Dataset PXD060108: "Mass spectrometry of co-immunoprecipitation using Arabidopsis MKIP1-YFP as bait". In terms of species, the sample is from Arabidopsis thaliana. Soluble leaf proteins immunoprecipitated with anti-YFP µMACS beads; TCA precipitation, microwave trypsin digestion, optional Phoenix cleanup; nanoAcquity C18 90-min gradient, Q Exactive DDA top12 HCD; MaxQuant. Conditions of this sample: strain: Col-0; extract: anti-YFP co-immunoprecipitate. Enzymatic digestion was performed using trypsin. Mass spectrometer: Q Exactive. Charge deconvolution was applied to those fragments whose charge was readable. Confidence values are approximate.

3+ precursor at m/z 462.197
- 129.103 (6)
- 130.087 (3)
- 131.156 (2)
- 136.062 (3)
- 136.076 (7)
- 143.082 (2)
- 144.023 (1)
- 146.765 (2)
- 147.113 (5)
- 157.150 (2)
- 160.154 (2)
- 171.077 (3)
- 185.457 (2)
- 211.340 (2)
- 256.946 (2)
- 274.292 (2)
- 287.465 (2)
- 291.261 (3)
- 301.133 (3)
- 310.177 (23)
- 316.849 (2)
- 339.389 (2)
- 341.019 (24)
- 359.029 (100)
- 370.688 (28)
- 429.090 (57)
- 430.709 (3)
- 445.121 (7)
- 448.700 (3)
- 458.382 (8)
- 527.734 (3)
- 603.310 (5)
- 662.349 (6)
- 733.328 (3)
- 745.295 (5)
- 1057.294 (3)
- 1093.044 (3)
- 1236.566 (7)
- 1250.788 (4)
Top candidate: NTDGTYNHGDYK
Confidence: highly likely, 90%
PTMs: none
Share of listed intensity explained: 15%
Bonds covered: 5 of 11
Measured neutral mass: 1383.569 Da
Order not fixed by the main ion series: N1-D3, G4-T5, N7-D10
Fragment ions: 129.103 y1-H2O+, 130.087 y1-NH3+, 136.076 immonium Y, 147.113 y1+, 310.177 y2+, 448.700 y7++, 527.734 y9++, 733.328 y6+